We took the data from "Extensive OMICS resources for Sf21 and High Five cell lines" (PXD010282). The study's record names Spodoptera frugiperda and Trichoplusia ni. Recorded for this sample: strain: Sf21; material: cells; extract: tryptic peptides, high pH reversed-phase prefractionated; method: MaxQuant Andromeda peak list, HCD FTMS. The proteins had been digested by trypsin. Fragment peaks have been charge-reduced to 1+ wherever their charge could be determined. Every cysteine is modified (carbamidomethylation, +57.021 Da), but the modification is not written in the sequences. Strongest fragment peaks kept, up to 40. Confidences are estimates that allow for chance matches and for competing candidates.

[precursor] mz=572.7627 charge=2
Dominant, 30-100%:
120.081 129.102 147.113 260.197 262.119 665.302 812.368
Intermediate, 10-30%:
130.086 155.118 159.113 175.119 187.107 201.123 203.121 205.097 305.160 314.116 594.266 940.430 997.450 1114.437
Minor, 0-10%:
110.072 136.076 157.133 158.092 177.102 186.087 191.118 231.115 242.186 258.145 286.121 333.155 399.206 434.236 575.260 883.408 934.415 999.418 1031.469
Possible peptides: {"FGGAFACATSR": "99%"}
Formula: C49H73N15O15S | Monoisotopic mass: 1143.5131 Da | Error: -2.0 ppm | Share of listed intensity explained: 51% | Cleavages seen: 8 of 10 | Measured neutral mass: 1143.511 Da | Stretches of unproven order: A8-S10
Labelled peaks: immonium F (120.08) | b3 (262.12) | y6 (665.30) | y7 (812.37) | b2 (205.10) | y5 (594.27) | y1 (175.12) | y10 (997.45) | a4 (305.16) | y9 (940.43) | a2 (177.10) | b4 (333.16) | y4 (434.24) | y8 (883.41) | y1-NH3 (158.09) | int. GGA (186.09)